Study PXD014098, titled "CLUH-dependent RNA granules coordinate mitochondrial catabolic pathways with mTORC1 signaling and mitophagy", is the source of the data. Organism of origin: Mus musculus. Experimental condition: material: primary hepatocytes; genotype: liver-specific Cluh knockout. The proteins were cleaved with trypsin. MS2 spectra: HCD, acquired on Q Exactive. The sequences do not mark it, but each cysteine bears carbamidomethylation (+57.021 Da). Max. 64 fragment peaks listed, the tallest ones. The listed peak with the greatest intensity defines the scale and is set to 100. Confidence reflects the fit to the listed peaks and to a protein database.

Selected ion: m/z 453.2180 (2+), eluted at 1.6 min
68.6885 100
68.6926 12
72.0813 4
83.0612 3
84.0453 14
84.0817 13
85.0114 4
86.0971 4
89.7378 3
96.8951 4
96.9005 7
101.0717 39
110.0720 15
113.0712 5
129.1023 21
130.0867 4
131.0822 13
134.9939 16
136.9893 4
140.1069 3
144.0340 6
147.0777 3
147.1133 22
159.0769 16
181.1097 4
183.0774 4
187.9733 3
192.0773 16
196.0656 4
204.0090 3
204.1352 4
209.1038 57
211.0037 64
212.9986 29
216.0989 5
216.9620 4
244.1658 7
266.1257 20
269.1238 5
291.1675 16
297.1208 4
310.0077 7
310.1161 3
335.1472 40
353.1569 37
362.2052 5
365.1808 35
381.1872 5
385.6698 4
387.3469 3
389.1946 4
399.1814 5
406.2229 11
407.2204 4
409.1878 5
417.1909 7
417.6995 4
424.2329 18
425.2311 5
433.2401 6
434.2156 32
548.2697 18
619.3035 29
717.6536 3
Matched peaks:
147.11  y1 +K
204.14  y2 +G
291.17  y3 +S
362.21  y4 +A
433.24  y5 +A
548.27  y6 +D
619.30  y7 +A
417.70  y9^2 +SQ
159.08  b2 +AS
129.10  y1-18
130.09  y1-17
266.13  y6-17^2
365.18  y8-18^2
409.19  y9-17^2
269.12  b3-18
131.08  a2
216.10  int(ASG)
84.05  imm Q-17
84.08  imm K-17
101.07  imm Q
Putative IDs:
* ASQADAASGK [0.90]
Calculated monoisotopic mass: 904.4250 Da | Mass error: -3.9 ppm | Bond coverage: 9 of 9 | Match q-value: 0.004 | Source protein: D-beta-hydroxybutyrate dehydrogenase, mitochondrial (Bdh1, Q80XN0) | Location: 47-56 | Observed mass: 904.421 Da | Specificity: one end was not made by the enzyme | Order taken from the database: none